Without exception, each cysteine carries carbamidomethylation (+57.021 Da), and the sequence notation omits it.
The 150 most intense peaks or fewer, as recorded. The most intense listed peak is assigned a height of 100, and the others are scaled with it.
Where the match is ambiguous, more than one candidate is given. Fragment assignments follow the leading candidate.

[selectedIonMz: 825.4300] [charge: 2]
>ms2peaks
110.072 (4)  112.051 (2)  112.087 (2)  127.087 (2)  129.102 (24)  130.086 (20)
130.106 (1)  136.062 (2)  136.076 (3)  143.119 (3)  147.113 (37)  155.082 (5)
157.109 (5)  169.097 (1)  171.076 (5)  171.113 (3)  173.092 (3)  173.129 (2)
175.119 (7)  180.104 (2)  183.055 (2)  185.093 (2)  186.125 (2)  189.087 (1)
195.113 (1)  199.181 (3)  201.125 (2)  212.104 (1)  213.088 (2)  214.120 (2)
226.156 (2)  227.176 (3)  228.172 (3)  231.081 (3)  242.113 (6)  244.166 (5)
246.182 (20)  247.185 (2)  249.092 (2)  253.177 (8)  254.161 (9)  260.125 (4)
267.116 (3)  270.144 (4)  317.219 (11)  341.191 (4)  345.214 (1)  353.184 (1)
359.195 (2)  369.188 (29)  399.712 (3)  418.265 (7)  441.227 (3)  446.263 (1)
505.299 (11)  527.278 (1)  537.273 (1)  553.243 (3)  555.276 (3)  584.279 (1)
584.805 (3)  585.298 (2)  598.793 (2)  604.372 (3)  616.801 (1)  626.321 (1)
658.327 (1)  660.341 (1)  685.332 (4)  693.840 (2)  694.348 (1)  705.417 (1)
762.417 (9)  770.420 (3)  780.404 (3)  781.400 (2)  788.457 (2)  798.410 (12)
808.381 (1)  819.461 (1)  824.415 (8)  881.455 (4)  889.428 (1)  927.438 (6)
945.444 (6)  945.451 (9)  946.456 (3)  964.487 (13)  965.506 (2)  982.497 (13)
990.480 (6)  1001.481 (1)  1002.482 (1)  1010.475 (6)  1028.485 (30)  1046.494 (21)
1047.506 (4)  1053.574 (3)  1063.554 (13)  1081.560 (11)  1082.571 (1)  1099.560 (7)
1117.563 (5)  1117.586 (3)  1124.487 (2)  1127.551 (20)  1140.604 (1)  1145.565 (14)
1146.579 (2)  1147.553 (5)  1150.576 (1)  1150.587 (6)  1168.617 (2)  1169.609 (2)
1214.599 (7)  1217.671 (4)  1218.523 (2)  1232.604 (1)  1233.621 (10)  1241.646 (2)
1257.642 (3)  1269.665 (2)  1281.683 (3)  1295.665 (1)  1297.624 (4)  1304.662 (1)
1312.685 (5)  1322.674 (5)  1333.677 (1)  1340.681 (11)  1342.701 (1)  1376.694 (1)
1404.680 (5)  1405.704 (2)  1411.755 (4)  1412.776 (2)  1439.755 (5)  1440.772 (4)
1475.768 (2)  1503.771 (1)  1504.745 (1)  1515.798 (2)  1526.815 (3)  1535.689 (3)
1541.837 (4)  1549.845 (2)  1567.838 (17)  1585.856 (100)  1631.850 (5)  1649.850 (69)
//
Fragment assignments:
147.113 → y1+
246.182 → y2+
317.219 → y3+
418.265 → y4+
505.299 → y5+
604.372 → y6+
705.417 → y7+
1281.683 → y13+
254.161 → b2+
369.188 → b3+
584.279 → b6+
685.332 → b7+
798.410 → b8+
399.712 → b8++
945.444 → b9+
1046.494 → b10+
1145.565 → b11+
1232.604 → b12+
616.801 → b12++
1404.680 → b14+
129.102 → y1-H2O+
130.086 → y1-NH3+
228.172 → y2-H2O+
788.457 → y8-CH4SO+
1217.671 → y13-CH4SO+
780.404 → b8-H2O+
927.438 → b9-H2O+
982.497 → b10-CH4SO+
1028.485 → b10-H2O+
1081.560 → b11-CH4SO+
1127.551 → b11-H2O+
1214.599 → b12-H2O+
658.327 → b13-H2O++
1340.681 → b14-CH4SO+
693.840 → b14-H2O++
1439.755 → b15-CH4SO+
341.191 → a3+
770.420 → a8+
1117.563 → a11+
1376.694 → a14+
1649.850 → prec+
242.113 → int. TGT-H2O
260.125 → int. TGT
359.195 → int. VSTA
112.087 → imm(R-NH3)
130.106 → y1-H2O+ isotope
247.185 → y2+ isotope
946.456 → b9+ isotope
1047.506 → b10+ isotope
1082.571 → b11-CH4SO+ isotope
Hits:
- RPDGTGTLM[+15.9949]TVSTAVK	99%
Molecular formula: C68H120N20O25S
Monoisotopic mass: 1648.8454 Da
Precursor error: +0.0 ppm
Intensity explained: 52%
Backbone bonds with an ion: 12 of 15
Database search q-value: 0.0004
Precursor neutral mass: 1648.845 Da
Order taken from the database: R1-P2, G4-G6

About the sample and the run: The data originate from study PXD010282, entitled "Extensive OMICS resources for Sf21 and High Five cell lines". The study's record names Spodoptera frugiperda and Trichoplusia ni. Experimental condition: strain: Sf21; material: cells; extract: tryptic peptides, high pH reversed-phase prefractionated; method: MaxQuant Andromeda peak list, HCD FTMS. Digestion: trypsin. Multiply charged fragments may be listed at their singly charged m/z, since the data were charge-deconvoluted.